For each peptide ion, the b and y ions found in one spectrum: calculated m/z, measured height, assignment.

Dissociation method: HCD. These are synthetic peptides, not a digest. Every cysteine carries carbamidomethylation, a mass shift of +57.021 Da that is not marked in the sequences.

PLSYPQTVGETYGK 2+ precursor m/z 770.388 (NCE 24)
<pre>
1079.537 ... 1.00 y_10
1329.632 ... 0.34 y_12
461.239 ... 0.24 b_4
298.176 ... 0.23 b_3
211.144 ... 0.22 b_2
540.272 ... 0.17 y_10^2
654.309 ... 0.14 y_6
1242.600 ... 0.11 y_11
854.425 ... 0.06 y_8
621.804 ... 0.06 y_11^2
204.134 ... 0.05 y_2
753.378 ... 0.05 y_7
468.245 ... 0.04 y_4
886.467 ... 0.04 b_8
367.198 ... 0.03 y_3
721.862 ... 0.03 y_13^2
982.484 ... 0.03 y_9
1072.531 ... 0.02 b_10
1173.579 ... 0.02 b_11
665.320 ... 0.02 y_12^2
1442.716 ... 0.02 y_13
787.398 ... 0.02 b_7
686.351 ... 0.01 b_6
597.288 ... 0.01 y_5
1336.642 ... 0.01 b_12
558.292 ... 0.01 b_5
147.113 ... 0.01 y_1
</pre>

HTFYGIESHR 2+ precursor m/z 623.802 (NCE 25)
<pre>
1008.490 ... 1.00 y_8
239.114 ... 0.92 b_2
1109.537 ... 0.48 y_9
861.421 ... 0.35 y_7
698.358 ... 0.34 y_6
555.272 ... 0.22 y_9^2
175.119 ... 0.14 y_1
386.182 ... 0.11 b_3
549.246 ... 0.10 b_4
399.210 ... 0.10 y_3
528.253 ... 0.09 y_4
719.351 ... 0.05 b_6
641.337 ... 0.05 y_5
848.394 ... 0.04 b_7
1072.485 ... 0.03 b_9
431.214 ... 0.03 y_7^2
312.178 ... 0.02 y_2
468.217 ... 0.01 b_8^2
</pre>

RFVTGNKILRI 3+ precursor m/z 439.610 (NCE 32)
<pre>
401.287 ... 1.00 y_3
514.371 ... 0.87 y_4
561.314 ... 0.40 b_5
675.357 ... 0.34 b_6
288.203 ... 0.32 y_2
403.245 ... 0.30 b_3
504.293 ... 0.20 b_4
642.466 ... 0.19 y_5
132.102 ... 0.16 y_1
304.177 ... 0.14 b_2
803.452 ... 0.11 b_7
458.772 ... 0.08 b_8^2
813.531 ... 0.07 y_7
321.737 ... 0.06 y_5^2
756.509 ... 0.05 y_6
914.578 ... 0.03 y_8
257.689 ... 0.02 y_4^2
378.758 ... 0.02 y_6^2
407.269 ... 0.01 y_7^2
457.793 ... 0.01 y_8^2
</pre>

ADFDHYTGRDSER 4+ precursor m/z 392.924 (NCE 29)
<pre>
492.231 ... 1.00 y_8^2
560.760 ... 0.83 y_9^2
618.274 ... 0.70 y_10^2
374.176 ... 0.67 y_9^3
499.883 ... 0.64 y_12^3
461.541 ... 0.47 y_11^3
410.699 ... 0.34 y_7^2
412.518 ... 0.33 y_10^3
175.119 ... 0.18 y_1
391.194 ... 0.13 y_3
187.071 ... 0.10 b_2
506.221 ... 0.07 y_4
360.175 ... 0.06 y_6^2
304.162 ... 0.01 y_2
691.808 ... 0.01 y_11^2
331.664 ... 0.01 y_5^2
</pre>

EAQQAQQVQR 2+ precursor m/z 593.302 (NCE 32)
<pre>
729.400 ... 1.00 y_6
658.363 ... 0.67 y_5
857.459 ... 0.67 y_7
530.305 ... 0.54 y_4
303.178 ... 0.50 y_2
402.246 ... 0.38 y_3
175.119 ... 0.27 y_1
985.517 ... 0.13 y_8
329.146 ... 0.10 b_3
201.087 ... 0.07 b_2
457.204 ... 0.06 b_4
</pre>